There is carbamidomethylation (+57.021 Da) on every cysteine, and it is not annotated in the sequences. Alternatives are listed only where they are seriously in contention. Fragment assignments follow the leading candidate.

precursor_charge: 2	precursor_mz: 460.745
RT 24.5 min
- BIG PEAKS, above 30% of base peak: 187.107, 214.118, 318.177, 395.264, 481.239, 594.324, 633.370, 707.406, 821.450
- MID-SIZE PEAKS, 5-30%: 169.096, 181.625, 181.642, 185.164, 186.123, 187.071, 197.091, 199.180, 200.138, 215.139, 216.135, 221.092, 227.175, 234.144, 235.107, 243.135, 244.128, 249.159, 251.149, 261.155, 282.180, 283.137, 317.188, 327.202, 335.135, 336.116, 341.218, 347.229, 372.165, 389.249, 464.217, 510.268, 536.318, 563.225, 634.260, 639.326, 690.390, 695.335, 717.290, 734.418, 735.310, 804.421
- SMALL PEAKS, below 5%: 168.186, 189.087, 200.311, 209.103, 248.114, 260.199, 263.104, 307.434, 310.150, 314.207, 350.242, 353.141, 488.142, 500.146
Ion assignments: 389.249: y3, 536.318: y4, 633.370: y5, 317.188: y5(2+), 734.418: y6, 187.071: b2
Proposed sequence: ADTPFITR - probable, 90%
PTMs: none | Chemical formula: C41H65N11O13 | Explained intensity: 9% | Bonds covered: 4 of 7 | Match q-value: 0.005
Probable second peptide in the scan: VNLLYGNK (2+, m/z 460.76): 214.118: b2, 261.155: y2, 318.177: y3, 327.202: b3, 481.239: y4, 594.324: y5, 707.406: y6, 821.450: y7

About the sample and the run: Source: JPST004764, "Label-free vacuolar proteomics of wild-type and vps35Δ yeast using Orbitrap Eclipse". Sample species: Saccharomyces cerevisiae. Sample conditions: strain: BY4741; material: isolated vacuoles; genotype: wild type; time: stationary phase. Cleavage enzyme: trypsin. The spectra come from Orbitrap Eclipse, and fragmentation was by HCD.